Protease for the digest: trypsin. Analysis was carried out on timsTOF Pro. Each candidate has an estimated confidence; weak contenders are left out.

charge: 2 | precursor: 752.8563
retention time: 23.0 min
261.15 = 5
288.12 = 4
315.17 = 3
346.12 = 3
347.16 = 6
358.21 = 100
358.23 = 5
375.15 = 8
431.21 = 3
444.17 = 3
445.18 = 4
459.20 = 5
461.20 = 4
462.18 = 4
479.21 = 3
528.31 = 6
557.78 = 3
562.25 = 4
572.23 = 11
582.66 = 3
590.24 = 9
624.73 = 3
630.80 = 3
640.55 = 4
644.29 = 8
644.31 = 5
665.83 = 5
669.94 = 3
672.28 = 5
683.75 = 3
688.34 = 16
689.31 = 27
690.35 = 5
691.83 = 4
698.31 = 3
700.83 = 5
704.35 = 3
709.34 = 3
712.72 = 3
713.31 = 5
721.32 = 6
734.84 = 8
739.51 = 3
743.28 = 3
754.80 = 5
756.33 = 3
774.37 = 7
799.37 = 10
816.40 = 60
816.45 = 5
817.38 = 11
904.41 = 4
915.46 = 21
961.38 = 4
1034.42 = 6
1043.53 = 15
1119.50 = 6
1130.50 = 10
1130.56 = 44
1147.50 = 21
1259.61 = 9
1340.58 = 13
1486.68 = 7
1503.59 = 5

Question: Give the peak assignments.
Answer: y2 261.15, y3 358.21, y5 528.31, y6 688.34, y7 816.40, y8 915.46, y9 1043.53, y10 1130.56, y11 1259.61, y12²⁺ 665.83, y13²⁺ 709.34, b4 375.15, b5 462.18, b6 590.24, b7 689.31, b8 817.38, b10 1034.42, b11 1147.50, y7-NH3 799.37, y13-NH3²⁺ 700.83, b5-H2O 444.17, b6-H2O 572.23, b7-NH3 672.28, b13-H2O 1340.58, a4 347.16, a6 562.25, a11 1119.50, int SAE 288.12, int SQV 315.17, int QC(+57.02)G 346.12, int QC(+57.02)GI 459.20

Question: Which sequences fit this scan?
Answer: SSAESQVQC(+57.02)GIPNK (high, 99%)

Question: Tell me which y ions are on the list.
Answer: y2, y3, y5, y6, y7, y8, y9, y10, y11, y12 and y13.

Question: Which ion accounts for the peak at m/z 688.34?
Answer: m/z: 688.34 | Ion: y6 | Description: the last 6 residues (CGIPNK), charge 1+

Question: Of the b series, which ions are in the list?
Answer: b4, b5, b6, b7, b8, b10 and b11.